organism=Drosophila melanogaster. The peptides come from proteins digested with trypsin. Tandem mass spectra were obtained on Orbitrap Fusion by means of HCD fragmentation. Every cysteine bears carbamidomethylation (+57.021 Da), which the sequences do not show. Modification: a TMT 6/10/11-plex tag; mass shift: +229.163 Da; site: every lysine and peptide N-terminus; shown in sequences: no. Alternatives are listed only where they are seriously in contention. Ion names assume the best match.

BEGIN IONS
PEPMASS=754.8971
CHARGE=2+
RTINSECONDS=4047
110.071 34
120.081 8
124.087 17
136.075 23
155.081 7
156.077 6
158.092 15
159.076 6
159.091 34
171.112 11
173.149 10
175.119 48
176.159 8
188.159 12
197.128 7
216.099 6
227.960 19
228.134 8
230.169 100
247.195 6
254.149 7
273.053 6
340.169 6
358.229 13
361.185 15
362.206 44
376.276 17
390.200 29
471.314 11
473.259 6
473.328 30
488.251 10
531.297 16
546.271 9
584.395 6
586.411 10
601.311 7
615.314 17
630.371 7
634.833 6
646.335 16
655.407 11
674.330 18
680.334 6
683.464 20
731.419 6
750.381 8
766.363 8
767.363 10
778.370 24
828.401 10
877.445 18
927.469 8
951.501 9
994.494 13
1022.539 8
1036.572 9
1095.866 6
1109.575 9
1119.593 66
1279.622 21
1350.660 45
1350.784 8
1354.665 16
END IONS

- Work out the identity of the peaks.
  175.119 y1; 731.419 y6; 951.501 y8; 1022.539 y9; 1119.593 y10; 390.200 b1; 615.314 b4; 778.370 b5; 877.445 b6; 158.092 y1-NH3; 362.206 a1; 750.381 a5; 488.251 internal PAGYV; 674.330 internal PAGYVW; 136.075 imm Y; 159.091 imm W; 230.169 whole tag

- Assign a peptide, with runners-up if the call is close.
  1. CPAGYVWTGIR	confident, 99%